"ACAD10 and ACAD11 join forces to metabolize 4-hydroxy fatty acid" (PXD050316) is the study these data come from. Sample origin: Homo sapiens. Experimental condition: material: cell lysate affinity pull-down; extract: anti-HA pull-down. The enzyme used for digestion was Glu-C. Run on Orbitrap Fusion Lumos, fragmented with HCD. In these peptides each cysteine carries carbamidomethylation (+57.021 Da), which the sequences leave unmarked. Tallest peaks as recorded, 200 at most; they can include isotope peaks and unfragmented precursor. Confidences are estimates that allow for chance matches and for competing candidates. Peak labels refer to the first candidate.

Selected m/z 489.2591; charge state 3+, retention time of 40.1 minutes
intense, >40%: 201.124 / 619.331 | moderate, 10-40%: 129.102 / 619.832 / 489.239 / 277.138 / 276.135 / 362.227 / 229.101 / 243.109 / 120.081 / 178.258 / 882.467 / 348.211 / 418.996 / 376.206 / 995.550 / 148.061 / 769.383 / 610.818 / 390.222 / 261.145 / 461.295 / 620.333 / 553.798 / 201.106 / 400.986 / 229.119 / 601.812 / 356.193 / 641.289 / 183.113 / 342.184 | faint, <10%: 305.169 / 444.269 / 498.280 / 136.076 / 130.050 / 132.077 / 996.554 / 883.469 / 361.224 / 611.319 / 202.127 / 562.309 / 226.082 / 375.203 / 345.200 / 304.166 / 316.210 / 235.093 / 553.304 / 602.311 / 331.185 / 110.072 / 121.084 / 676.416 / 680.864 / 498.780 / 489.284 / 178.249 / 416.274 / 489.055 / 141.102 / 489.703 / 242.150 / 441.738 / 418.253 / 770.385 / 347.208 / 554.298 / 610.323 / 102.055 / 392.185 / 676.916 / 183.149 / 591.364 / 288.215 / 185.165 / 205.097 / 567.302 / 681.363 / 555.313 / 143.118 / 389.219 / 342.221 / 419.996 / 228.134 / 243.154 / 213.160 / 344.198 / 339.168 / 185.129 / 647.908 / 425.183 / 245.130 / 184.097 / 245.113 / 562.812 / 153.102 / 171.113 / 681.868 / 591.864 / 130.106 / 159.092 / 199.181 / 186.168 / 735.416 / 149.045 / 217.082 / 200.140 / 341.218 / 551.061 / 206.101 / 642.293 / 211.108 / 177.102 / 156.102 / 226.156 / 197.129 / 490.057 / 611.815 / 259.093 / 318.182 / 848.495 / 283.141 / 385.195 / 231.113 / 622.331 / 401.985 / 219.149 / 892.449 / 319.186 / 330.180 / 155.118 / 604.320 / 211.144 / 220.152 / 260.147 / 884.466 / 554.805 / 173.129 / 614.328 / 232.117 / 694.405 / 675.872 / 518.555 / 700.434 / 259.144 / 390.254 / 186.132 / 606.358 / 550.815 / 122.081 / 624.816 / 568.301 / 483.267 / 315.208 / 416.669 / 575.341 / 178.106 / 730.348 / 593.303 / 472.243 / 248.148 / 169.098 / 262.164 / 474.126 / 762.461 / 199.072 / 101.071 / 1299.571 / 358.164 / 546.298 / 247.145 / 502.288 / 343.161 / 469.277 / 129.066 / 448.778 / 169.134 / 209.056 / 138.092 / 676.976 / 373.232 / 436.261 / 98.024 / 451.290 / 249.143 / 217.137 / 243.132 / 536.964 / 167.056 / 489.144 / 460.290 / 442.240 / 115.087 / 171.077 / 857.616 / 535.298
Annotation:
148.06 y(1) +E
235.09 y(2) +S
641.29 y(5) +RYS
769.38 y(6) +K
385.20 y(6)++
882.47 y(7) +I
441.74 y(7)++
995.55 y(8) +L
498.28 y(8)++
562.31 y(9)++ +Q
619.33 y(10)++ +N
675.87 y(11)++ +L
229.12 b(2) +DL
343.16 b(3) +N
130.05 y(1)-H2O
217.08 y(2)-H2O
553.30 y(9)-H2O++
553.80 y(9)-NH3++
610.32 y(10)-H2O++
610.82 y(10)-NH3++
211.11 b(2)-H2O
201.12 a(2)
356.19 int. LNQ
469.28 int. LNQL
535.30 int. KRYS
101.07 immonium Q
102.06 immonium E
136.08 immonium Y
202.13 a(2) M+1
442.24 y(7)++ M+1
498.78 y(8)++ M+1
554.30 y(9)-NH3++ M+1
554.81 y(9)-NH3++ M+2
562.81 y(9)++ M+1
611.32 y(10)-NH3++ M+1
619.83 y(10)++ M+1
620.33 y(10)++ M+2
642.29 y(5) M+1
770.39 y(6) M+1
883.47 y(7) M+1
884.47 y(7) M+2
996.55 y(8) M+1
Matches:
#1 DLNQLIKRYSSE, probability 0.99
Mods: none | Elemental formula: C63H104N18O22 | Mass error: -1.2 ppm | Explained intensity: 37% | Cleavages seen: 9 of 11 | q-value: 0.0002 | Protein match: Nucleolar complex protein 3 homolog (NOC3L, Q8WTT2) | Observed mass: 1464.755 Da